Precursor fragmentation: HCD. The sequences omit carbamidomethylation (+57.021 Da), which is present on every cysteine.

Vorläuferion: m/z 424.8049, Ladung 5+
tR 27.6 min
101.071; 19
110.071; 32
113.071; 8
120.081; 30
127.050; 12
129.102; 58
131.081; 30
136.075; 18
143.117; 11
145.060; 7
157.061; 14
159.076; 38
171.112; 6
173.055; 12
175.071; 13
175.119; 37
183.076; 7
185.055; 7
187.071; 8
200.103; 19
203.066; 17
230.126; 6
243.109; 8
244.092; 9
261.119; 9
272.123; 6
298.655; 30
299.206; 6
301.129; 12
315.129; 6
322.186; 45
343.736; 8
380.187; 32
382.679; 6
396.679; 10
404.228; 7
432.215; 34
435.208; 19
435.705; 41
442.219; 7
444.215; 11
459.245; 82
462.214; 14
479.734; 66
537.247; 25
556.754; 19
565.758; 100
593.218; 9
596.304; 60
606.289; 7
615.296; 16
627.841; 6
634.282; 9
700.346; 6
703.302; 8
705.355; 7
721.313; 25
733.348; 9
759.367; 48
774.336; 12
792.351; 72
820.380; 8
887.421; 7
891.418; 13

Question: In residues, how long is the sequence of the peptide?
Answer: The peptide is 19 residues long.

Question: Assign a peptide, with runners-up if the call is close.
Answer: {"ASDDGFKAVVGDAQYHHFR": "very high"}

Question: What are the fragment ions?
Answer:
- y9(2+), 565.758
- y3, 459.245
- b8, 792.351
- y7(2+), 479.734
- y4, 596.304
- y5, 759.367
- y2, 322.186
- y6-NH3(2+), 435.705
- b2, 159.076
- y1, 175.119
- y5(2+), 380.187
- imm(H), 110.071
- y4(2+), 298.655
- a2, 131.081
- imm(F), 120.081
- b7, 721.313
- y8(2+), 537.247
- int(AQ), 200.103
- imm(Q), 101.071
- y9-H2O(2+), 556.754
- imm(Y), 136.075
- int(SD), 203.066
- y10(2+), 615.296
- int(SD-CO), 175.071
- b9, 891.418
- b8-H2O, 774.336
- int(DG), 173.055
- int(YH), 301.129
- y6(2+), 444.215
- int(AV-CO), 143.117
- b8(2+), 396.679
- b6, 593.218
- int(GDA), 244.092
- b7-H2O, 703.302
- int(DA), 187.071
- y6, 887.421
- int(SD-H2O), 185.055
- int(DG-CO), 145.060
- y3-NH3, 442.219
- y10-H2O(2+), 606.289
- int(GFKA), 404.228
- int(DAQ), 315.129
- y12(2+), 700.346
- y3(2+), 230.126
- int(VGD), 272.123
- int(AV), 171.112
- int(KAV), 299.206

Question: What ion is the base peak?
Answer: Identity of m/z 565.758: y9(2+) - the last 9 residues (GDAQYHHFR), charge 2+.

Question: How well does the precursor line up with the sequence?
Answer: Calculated m/z: 424.8047; error: +0.5 ppm.

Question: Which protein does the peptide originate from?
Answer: Galectin-7 (LGALS7, P47929), residues 93 to 111.

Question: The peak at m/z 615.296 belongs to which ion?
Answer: The signal at m/z 615.296 corresponds to y10(2+), namely the last 10 residues (VGDAQYHHFR), charge 2+.